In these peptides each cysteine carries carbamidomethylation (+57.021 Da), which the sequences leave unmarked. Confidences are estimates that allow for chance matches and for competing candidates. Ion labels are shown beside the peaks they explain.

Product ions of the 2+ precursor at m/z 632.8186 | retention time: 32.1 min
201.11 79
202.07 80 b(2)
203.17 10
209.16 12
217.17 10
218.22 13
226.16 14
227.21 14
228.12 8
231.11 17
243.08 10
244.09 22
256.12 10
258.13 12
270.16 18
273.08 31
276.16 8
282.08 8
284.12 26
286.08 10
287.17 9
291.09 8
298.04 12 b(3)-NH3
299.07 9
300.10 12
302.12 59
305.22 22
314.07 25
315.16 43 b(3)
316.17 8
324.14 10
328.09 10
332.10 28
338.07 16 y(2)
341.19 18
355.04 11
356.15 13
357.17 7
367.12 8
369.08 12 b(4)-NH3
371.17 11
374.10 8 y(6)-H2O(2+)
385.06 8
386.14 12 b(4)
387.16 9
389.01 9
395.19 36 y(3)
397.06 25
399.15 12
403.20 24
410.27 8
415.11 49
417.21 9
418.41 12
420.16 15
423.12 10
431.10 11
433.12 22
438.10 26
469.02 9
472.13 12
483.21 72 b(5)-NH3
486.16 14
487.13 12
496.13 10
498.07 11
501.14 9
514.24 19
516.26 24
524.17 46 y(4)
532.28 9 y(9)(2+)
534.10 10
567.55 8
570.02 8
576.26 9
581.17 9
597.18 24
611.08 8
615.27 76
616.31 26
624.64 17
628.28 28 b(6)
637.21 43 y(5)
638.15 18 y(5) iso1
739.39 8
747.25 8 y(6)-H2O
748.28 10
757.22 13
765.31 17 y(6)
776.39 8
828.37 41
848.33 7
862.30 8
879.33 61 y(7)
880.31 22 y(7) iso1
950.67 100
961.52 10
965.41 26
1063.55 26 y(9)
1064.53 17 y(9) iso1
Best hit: SNLANQIEGYR
How sure: 0.99
Close rivals: nothing close
Mods: none | Elemental formula: C53H85N17O19 | Calculated mass: 1263.6208 Da | Error: +1.5 ppm | Explained intensity: 30% | Protein: Uncharacterized hydrolase YraK (yraK, O07937) | Taxon: Bacillus subtilis | Measured neutral mass: 1263.623 Da | Residues whose order the peaks leave open: S1-N2, Y10-R11

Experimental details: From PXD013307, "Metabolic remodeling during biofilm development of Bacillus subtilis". Organism of origin: Bacillus subtilis subsp. subtilis NCIB 3610 = ATCC 6051 = DSM 10. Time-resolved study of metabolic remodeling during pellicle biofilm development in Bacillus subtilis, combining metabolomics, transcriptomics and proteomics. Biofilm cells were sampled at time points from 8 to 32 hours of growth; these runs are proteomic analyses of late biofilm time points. Sample details: strain: NCIB 3610; material: pellicle biofilm cells; time: 32 h. Digestion was done with trypsin. MS/MS fragmentation: HCD. The fragment scans are low resolution (about ±0.5 m/z).